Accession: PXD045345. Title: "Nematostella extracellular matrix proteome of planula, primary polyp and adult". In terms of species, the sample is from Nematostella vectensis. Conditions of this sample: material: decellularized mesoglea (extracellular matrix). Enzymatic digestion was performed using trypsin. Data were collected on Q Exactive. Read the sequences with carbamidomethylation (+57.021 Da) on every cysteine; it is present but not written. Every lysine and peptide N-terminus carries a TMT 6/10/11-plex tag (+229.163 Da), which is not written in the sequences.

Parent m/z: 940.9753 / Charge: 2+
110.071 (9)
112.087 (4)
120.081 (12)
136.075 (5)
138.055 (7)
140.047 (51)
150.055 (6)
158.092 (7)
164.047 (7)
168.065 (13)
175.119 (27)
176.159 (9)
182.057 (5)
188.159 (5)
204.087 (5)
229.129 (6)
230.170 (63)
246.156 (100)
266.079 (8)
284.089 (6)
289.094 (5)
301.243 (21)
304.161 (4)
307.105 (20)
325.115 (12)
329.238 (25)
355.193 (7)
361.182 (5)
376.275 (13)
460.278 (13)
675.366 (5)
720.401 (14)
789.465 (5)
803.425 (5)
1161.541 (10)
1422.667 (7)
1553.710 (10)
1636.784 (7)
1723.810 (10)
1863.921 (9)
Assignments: y1 175.12, y2 246.16, y3 361.18, y6 720.40, b1 329.24, b2 460.28, b4 675.37, b5 803.43, b8 1161.54, y1-NH3 158.09, y2-NH3 229.13, a1 301.24, Imm-R-NH3 112.09, Imm-F 120.08, intact tag 230.17
Possible sequences:
1. VMTNQENDFLVDAR [99%]
Mods: only the fixed ones
Monoisotopic mass: 1879.9301 Da
Precursor mass error: +3.2 ppm
Explained intensity: 56%
Species: Nematostella vectensis